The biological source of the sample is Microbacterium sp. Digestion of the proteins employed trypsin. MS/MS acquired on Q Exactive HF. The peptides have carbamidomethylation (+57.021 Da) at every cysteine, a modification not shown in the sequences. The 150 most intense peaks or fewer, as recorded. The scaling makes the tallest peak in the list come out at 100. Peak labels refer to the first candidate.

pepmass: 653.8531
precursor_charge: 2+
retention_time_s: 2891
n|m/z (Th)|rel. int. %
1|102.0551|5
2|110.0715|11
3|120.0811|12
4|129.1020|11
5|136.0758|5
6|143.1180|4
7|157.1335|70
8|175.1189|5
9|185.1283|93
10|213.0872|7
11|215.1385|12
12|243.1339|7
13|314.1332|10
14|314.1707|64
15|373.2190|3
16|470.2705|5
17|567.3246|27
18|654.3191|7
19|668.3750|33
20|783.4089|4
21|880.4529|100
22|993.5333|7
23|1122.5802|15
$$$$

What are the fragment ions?
y1 +R 175.1189
y3 +PT 373.2190
y4 +P 470.2705
y5 +P 567.3246
y6 +T 668.3750
y8 +PD 880.4529
y9 +L 993.5333
y10 +E 1122.5802
b2 +AI 185.1283
b3 +E 314.1707
a2 157.1335
int PD 213.0872
int IE-CO 215.1385
int IE 243.1339
int PDT 314.1332
imm. E 102.0551

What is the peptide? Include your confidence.
AIELPDTPPPTR (high, 99%)

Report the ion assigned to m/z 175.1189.
m/z 175.1189 is labelled y1, which refers to the last residue (R), charge 1+.